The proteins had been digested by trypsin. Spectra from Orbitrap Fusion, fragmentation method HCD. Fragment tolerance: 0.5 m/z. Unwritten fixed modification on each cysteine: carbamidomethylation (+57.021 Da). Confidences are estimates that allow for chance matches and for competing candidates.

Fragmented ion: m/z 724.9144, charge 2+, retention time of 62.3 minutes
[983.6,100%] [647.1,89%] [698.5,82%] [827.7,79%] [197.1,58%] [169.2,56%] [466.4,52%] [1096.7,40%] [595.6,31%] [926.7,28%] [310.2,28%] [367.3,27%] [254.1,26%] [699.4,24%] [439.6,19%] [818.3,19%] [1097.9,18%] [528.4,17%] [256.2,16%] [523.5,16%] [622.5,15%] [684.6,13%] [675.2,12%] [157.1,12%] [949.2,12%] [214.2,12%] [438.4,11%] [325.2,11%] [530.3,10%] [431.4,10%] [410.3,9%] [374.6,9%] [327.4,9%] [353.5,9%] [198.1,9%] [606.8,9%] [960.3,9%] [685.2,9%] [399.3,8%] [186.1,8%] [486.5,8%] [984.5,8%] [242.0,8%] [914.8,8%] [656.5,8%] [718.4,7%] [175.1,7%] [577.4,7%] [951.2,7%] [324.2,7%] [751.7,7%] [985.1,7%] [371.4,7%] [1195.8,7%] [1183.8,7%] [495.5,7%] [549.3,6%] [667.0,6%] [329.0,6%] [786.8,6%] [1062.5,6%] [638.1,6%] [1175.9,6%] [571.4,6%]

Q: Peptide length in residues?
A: Peptide length = 15 residues.

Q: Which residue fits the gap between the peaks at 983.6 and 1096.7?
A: The gap amounts to 113.1; the matching residue is leucine or isoleucine (L/I) at residue mass 113.1.

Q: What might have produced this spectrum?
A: GVPVLGVEPAANVAR
Certainty: 0.99

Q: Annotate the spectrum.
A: b2 = 157.1, y1 = 175.1, b3 = 254.1, a4 = 325.2, y3-H2O = 327.4, b4 = 353.5, a5 = 438.4, b5 = 466.4, a6 = 495.5, b6 = 523.5, y5 = 530.3, b7 = 622.5, y13²⁺ = 647.1, y7 = 698.5, y7+i = 699.4, b8 = 751.7, y8 = 827.7, y9 = 926.7, y10 = 983.6, y10+i = 984.5, y11 = 1096.7, y11+i = 1097.9, a13 = 1175.9, y12 = 1195.8

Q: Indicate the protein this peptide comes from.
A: Class I SAM-dependent methyltransferase (KEC54_04235, A0AAX3WH51), residues 121 to 135; the same sequence is also encoded elsewhere (other genes: 1).

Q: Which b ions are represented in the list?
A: b2, b3, b4, b5, b6, b7 and b8.